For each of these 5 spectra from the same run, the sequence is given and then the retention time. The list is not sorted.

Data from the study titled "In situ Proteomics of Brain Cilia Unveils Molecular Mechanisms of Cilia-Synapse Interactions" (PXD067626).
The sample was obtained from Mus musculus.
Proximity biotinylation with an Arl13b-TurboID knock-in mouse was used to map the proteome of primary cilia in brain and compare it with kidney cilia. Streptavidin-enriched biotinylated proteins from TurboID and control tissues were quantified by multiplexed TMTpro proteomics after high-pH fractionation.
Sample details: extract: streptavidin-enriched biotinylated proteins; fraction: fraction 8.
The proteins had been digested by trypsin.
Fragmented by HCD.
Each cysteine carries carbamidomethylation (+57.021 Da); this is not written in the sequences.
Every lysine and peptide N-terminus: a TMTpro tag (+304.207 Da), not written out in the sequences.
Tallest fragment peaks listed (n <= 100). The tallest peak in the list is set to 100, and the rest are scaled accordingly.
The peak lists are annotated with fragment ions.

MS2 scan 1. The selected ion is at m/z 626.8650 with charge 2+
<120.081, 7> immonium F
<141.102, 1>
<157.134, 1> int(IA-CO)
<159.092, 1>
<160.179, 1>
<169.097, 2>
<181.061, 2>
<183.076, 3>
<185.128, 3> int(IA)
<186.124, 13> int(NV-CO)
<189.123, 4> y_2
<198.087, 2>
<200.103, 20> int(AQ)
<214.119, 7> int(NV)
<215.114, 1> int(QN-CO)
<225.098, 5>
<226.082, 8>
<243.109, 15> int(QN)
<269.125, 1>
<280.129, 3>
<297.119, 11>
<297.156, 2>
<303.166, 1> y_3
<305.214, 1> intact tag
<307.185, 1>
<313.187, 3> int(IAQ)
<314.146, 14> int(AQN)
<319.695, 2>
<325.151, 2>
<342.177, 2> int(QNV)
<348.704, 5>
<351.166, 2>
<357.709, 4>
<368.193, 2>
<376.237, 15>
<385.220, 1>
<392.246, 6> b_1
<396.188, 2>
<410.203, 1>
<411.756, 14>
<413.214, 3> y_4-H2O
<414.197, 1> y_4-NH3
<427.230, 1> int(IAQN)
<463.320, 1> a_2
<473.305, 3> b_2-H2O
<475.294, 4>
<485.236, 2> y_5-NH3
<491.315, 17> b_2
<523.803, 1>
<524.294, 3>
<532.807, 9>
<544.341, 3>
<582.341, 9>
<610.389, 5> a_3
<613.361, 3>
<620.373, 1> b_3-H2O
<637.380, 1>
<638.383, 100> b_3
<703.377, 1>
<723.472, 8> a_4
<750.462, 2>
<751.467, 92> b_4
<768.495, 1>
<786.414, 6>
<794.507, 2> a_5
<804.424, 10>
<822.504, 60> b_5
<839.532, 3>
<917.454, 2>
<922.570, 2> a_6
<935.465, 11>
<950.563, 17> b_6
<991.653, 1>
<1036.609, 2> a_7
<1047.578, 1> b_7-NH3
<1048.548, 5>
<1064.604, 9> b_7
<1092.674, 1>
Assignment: SVFIAQNVA - confident, 99%
Recorded at 60.5 min

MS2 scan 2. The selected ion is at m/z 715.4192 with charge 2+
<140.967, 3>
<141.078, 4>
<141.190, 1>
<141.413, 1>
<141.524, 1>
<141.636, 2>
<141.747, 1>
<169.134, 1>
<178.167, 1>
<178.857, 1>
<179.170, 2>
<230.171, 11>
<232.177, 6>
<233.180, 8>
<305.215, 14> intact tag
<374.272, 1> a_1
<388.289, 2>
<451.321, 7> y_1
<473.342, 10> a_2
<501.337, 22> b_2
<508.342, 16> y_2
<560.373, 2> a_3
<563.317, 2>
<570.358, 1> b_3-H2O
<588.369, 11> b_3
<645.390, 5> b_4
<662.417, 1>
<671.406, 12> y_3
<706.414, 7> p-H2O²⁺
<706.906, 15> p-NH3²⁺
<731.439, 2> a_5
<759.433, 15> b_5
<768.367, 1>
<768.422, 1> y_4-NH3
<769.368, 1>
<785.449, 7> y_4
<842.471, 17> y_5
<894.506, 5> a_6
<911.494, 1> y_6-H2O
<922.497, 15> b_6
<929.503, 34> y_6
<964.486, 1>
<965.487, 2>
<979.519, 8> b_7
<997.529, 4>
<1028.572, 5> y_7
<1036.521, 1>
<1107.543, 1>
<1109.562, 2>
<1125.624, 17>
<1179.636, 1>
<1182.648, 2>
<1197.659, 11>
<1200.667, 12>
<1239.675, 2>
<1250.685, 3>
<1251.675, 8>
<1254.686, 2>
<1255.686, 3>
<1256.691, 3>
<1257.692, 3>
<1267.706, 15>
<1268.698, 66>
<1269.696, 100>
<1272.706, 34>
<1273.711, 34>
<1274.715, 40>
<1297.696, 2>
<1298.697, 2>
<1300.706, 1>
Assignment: PVSGNYGK - confident, 99%
Recorded at 31.4 min

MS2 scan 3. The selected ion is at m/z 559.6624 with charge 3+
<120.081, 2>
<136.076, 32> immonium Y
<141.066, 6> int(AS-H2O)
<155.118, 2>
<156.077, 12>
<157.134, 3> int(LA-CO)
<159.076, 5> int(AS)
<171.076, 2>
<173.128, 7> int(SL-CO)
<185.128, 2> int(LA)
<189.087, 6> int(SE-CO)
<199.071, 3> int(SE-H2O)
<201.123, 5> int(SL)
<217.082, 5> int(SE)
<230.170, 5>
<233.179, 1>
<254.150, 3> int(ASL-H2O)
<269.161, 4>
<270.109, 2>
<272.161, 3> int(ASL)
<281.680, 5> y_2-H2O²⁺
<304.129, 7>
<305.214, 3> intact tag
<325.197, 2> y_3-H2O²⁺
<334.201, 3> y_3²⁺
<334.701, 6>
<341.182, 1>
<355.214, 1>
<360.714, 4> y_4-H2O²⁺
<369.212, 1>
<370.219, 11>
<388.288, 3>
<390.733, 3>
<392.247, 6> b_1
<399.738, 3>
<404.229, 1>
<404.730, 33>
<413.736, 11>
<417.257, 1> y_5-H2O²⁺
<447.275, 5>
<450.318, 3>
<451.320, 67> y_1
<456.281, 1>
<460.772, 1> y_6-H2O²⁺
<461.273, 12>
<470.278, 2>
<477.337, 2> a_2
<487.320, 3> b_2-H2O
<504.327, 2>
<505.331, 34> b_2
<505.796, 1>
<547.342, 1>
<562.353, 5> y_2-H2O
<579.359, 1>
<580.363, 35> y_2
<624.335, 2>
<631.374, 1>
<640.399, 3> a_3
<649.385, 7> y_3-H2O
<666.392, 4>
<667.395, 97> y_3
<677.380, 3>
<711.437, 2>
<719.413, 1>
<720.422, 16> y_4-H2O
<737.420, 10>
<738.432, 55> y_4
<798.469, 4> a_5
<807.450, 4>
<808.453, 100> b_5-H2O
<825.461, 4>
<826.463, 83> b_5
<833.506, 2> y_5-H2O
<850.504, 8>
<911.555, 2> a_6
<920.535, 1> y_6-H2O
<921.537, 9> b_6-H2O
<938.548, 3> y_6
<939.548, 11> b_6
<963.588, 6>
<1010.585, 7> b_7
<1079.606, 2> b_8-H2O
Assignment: SLYASLASEK - confident, 99%
Recorded at 59.3 min

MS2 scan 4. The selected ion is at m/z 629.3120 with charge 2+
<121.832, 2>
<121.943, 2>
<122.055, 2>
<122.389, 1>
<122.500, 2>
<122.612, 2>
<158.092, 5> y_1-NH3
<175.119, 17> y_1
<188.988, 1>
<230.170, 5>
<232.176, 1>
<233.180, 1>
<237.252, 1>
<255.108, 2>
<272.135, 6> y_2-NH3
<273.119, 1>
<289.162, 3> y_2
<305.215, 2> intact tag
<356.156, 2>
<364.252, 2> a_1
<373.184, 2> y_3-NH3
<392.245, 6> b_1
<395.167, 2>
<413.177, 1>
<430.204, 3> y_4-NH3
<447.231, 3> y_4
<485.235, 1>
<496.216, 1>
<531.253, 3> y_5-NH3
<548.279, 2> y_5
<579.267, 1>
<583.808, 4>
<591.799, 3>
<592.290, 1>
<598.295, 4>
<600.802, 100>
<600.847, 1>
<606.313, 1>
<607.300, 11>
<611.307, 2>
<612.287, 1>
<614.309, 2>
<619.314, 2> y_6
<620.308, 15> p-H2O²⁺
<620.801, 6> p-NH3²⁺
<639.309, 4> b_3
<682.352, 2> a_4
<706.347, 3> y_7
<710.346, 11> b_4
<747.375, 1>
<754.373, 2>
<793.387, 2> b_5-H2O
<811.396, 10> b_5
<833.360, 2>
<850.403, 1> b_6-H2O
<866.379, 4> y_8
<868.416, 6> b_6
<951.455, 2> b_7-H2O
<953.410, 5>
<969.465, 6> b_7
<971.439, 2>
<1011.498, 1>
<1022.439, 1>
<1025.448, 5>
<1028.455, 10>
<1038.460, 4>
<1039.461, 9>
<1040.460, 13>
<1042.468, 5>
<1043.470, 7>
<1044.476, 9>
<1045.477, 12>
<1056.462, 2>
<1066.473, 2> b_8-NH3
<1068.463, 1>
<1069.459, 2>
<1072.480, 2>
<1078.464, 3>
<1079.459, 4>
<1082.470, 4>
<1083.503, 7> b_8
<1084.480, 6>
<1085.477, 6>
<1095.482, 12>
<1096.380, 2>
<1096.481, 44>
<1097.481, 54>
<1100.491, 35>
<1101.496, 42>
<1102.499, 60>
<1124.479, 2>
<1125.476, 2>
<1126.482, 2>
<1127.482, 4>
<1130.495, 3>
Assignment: SCSATGTNR - confident, 99%
Recorded at 7.4 min

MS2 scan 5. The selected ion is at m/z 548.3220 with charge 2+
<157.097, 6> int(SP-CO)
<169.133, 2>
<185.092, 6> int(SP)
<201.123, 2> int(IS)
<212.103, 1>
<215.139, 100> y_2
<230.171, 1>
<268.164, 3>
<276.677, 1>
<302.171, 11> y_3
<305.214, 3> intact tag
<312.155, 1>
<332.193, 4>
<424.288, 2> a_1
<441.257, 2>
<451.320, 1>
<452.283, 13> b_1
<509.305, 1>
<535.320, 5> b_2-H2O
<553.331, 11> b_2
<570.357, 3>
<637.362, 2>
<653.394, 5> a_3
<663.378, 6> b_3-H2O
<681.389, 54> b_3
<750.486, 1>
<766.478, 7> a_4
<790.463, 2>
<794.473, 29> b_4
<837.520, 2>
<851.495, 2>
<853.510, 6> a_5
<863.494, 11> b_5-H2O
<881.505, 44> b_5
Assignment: FTQISPV - confident, 98%
Recorded at 63.6 min